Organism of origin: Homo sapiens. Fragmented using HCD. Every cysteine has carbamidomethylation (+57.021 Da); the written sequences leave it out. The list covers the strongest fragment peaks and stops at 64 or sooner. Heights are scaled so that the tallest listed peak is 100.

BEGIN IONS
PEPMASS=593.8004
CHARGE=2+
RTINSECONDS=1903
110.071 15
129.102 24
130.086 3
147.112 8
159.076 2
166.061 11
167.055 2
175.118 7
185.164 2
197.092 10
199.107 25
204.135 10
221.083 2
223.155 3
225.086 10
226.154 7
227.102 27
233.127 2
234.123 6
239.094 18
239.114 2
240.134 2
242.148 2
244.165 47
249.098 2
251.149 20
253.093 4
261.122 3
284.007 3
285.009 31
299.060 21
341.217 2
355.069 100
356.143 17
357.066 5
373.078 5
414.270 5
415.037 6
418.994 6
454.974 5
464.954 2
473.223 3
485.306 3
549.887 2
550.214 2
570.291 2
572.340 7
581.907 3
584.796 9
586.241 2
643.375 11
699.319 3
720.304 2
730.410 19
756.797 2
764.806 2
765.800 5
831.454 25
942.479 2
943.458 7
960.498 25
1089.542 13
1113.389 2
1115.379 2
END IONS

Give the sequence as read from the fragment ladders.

Precursor at m/z 593.8004 and 2+, hence neutral mass 1185.586 Da.

y series from the C-terminal end, starting value H2O + H+ (19.018):
y1 147.112: +128.094 = K
y2 244.165: +97.053 = P
y4 414.270: +170.105 = a gap (could be A + V, or G + L/I, in either order)
y5 485.306: +71.036 = A
y6 572.340: +87.034 = S
y7 643.375: +71.035 = A
y8 730.410: +87.035 = S
y9 831.454: +101.044 = T
y10 960.498: +129.044 = E
y11 1089.542: +129.044 = E
Between the last y ion and the whole peptide (MH+): 97.05 = P

b ladder from the N-terminus, baseline proton = 1.007:
b2 227.102: +226.095 = a gap (could be E + P, in either order)
b3 356.143: +129.041 = E

Partial sequence: PEETSASA[170.105 Da]PK.

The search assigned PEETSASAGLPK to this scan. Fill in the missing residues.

The gap of 170.105 is GL, calculated 170.106.
Calculated mass 1185.588 Da; observed 1185.586 Da.

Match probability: 0.99
Peak assignments: [(129.102, "y1-H2O+"), (130.086, "y1-NH3+"), (147.112, "y1+"), (199.107, "a2+"), (226.154, "y2-H2O+"), (227.102, "b2+"), (242.148, "internal AGL"), (244.165, "y2+"), (356.143, "b3+"), (414.270, "y4+"), (485.306, "y5+"), (572.340, "y6+"), (584.796, "parent-H2O++"), (643.375, "y7+"), (730.410, "y8+"), (831.454, "y9+"), (942.479, "y10-H2O+"), (960.498, "y10+"), (1089.542, "y11+")]